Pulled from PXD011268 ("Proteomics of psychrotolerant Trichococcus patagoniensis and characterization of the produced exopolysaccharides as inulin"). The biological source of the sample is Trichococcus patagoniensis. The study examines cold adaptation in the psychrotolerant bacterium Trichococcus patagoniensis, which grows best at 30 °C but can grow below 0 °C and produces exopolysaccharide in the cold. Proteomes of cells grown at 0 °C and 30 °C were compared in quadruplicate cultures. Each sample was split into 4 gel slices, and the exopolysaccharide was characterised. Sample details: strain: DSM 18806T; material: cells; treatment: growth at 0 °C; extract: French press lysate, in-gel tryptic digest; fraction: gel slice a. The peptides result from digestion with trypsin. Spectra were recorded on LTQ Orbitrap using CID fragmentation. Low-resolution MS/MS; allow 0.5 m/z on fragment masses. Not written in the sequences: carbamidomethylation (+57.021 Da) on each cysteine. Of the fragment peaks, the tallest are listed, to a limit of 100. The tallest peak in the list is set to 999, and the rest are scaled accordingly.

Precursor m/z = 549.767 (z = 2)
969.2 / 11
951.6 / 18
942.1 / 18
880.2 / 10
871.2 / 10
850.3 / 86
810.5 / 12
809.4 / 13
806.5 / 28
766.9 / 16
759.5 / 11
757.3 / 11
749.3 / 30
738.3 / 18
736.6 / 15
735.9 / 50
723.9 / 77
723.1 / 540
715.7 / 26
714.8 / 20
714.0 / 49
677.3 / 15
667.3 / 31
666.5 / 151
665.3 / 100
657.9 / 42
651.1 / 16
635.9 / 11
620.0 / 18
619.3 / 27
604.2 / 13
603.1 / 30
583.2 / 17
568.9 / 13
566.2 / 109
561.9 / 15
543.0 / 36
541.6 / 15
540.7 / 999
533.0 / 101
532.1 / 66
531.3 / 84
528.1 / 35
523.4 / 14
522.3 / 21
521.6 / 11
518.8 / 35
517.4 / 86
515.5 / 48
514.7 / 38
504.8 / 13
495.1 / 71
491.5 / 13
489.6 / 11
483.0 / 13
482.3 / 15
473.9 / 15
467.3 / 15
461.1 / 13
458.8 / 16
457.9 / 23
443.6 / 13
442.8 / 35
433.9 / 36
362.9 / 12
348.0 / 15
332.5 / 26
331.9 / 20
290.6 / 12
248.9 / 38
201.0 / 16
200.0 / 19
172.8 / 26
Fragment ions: b2 at 248.9, y3 at 331.9, b4 at 433.9, y4 at 495.1, b5 at 533.0, prec-H2O++ at 540.7, y5 at 566.2, y6 at 665.3, b7-H2O at 749.3, y8 at 850.3
ID: M(+15.99)TNAVAYGQK
Estimated confidence: 99%
Lower-ranked matches: none in contention
Calculated monoisotopic mass: 1097.5175 Da
Matched intensity: 42%
Bond coverage: 5 of 9
From protein: Vitamin B12-dependent ribonucleotide reductase (C8U37_11010, A0A2T5IJT7)
Position in protein: 448-457
Measured neutral mass: 1097.519 Da
Order not shown by the fragments: M1-T2, N3-A4, G8-K10